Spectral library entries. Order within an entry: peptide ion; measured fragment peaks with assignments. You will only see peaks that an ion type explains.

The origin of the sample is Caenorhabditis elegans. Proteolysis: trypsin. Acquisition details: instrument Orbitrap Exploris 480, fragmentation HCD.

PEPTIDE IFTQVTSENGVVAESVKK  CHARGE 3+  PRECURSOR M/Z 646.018
120.080 982 Imm-F
129.101 534 y1-H2O
130.086 152 y1-NH3
147.112 520 y1
233.163 973 a2
261.158 513 b2
275.205 174 y2
329.181 233 int(TQV)
377.181 150 int(FTQ)
380.729 143 y7²⁺
461.305 219 y4
490.260 314 b4
590.344 214 y5
661.386 669 y6
674.355 343 y13²⁺
723.886 329 y14²⁺
760.452 999 y7
778.916 136 y15-H2O²⁺
779.410 184 y15-NH3²⁺
787.924 135 y15²⁺
838.441 374 y16²⁺
916.524 224 y9
1030.563 243 y10
1077.518 141 b10
1246.653 269 y12
1347.708 363 y13
1446.790 153 y14
Estimated confidence: 99%

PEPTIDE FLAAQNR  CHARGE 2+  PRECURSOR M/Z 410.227
120.080 720 Imm-F
143.081 15 int(AA)
157.133 25 int(LA-CO)
175.118 60 y1
185.128 13 int(LA)
233.164 493 a2
261.158 116 b2
272.134 29 y2-NH3
289.159 25 y2
332.197 12 b3
336.691 11 y6²⁺
400.194 18 y3-NH3
417.218 51 y3
471.227 11 y4-NH3
488.255 183 y4
542.265 37 y5-NH3
559.292 999 y5
672.376 138 y6
Estimated confidence: 99%

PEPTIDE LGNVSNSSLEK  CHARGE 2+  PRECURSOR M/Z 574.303
129.102 559 y1-H2O
130.086 126 y1-NH3
143.117 222 a2
147.112 254 y1
171.112 187 b2
285.155 433 b3
563.301 76 y5
565.288 138 parent-H2O²⁺
677.345 178 y6
764.375 999 y7
863.442 300 y8
977.474 167 y9
1017.471 147 y10-NH3
1034.504 395 y10
Estimated confidence: 99%

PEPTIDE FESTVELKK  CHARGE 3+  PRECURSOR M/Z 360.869
120.080 999 Imm-F
129.101 281 y1-H2O
130.086 67 y1-NH3
147.112 120 y1
161.091 76 int(ST-CO)
171.076 53 int(ST-H2O)
173.128 143 int(TV-CO)
189.086 97 int(ST)
194.649 17 y3²⁺
201.123 29 int(TV)
229.118 30 int(VE)
242.185 54 int(LK)
249.122 221 a2
250.165 32 y4-H2O²⁺
257.196 22 y2-H2O
275.205 90 y2
277.117 92 b2
308.703 21 y5²⁺
359.227 40 y6²⁺
364.151 16 b3
388.290 78 y3
393.738 28 y7-H2O²⁺
402.743 86 y7²⁺
417.193 19 int(ESTV)
447.182 44 b4-H2O
458.258 104 y8-H2O²⁺
467.258 19 y8²⁺
499.322 61 y4-H2O
517.330 168 y4
616.399 149 y5
717.447 57 y6
804.480 20 y7
Estimated confidence: 99%

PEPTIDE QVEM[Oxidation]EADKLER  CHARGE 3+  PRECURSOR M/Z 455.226
175.118 586 y1
200.138 449 a2
211.106 349 b2-NH3
228.133 999 b2
264.661 154 y4-NH3²⁺
273.173 185 y4²⁺
304.161 259 y2
330.686 203 y5²⁺
357.176 165 b3
366.202 212 y6²⁺
417.244 523 y3
421.719 262 y7-H2O²⁺
422.210 409 y7-NH3²⁺
430.726 175 y7²⁺
449.218 886 parent-H2O³⁺
504.241 317 y8²⁺
536.766 227 y9-CH4SO²⁺
545.338 322 y4
559.759 646 y9-H2O²⁺
568.767 399 y9²⁺
569.266 402 y9²⁺ M+1
615.242 170 b5-H2O
660.363 332 y5
860.446 242 y7
Estimated confidence: 90%